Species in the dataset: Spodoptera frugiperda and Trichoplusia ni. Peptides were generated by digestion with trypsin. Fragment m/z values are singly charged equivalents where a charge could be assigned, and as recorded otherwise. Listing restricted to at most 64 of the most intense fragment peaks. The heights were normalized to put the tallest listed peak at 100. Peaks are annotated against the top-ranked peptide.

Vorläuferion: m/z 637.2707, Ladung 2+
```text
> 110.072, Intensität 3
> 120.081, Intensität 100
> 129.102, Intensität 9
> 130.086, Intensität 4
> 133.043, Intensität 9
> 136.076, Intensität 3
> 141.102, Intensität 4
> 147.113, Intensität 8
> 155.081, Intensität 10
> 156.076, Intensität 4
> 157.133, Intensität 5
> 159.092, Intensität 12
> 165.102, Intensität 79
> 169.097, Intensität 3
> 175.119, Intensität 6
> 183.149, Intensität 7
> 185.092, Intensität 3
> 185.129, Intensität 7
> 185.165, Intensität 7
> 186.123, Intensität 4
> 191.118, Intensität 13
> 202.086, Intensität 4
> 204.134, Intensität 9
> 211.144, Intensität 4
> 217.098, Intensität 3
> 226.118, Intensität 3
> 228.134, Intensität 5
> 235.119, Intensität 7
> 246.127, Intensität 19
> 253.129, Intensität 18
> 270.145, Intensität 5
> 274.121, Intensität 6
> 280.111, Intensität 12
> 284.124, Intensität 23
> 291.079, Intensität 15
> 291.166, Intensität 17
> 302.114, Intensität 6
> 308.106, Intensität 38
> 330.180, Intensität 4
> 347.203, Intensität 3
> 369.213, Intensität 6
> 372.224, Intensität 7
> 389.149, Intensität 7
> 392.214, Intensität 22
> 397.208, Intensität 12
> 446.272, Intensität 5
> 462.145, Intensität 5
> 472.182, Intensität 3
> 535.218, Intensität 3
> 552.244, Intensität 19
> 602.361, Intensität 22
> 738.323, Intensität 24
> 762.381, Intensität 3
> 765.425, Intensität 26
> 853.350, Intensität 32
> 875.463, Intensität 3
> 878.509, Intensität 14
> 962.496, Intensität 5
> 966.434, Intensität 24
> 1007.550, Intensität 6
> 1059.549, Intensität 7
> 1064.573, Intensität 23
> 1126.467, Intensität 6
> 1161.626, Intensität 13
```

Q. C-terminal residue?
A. It is lysine (K).

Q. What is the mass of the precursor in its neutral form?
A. Taking the proton mass 1.00728 off the m/z and then multiplying by 2 gives 1272.527 Da.

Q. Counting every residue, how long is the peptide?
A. 10 amino acid residues.

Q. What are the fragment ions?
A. y1 +K = 147.11 | y2 +G = 204.13 | y3 +S = 291.17 | y4 +T = 392.21 | y5 +C(cam) = 552.24 | y6 +W = 738.32 | y7 +D = 853.35 | y8 +I = 966.43 | y9 +C(cam) = 1126.47 | b2 +FC(cam) = 308.11 | y1-18 = 129.10 | y1-17 = 130.09 | y2-18 = 186.12 | y5-17 = 535.22 | a2 = 280.11 | int(C(cam)I-28) = 246.13 | int(C(cam)I) = 274.12 | int(DW) = 302.11 | int(C(cam)ID) = 389.15 | int(DWC(cam)) = 462.15 | imm(F) = 120.08 | imm(C(cam)) = 133.04 | imm(W) = 159.09

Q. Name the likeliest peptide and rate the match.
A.
  FC(cam)IDWC(cam)TSGK - almost certain

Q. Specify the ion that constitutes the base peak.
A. It is imm(F) at m/z 120.081: the immonium ion of phenylalanine.

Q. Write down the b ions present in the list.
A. b2.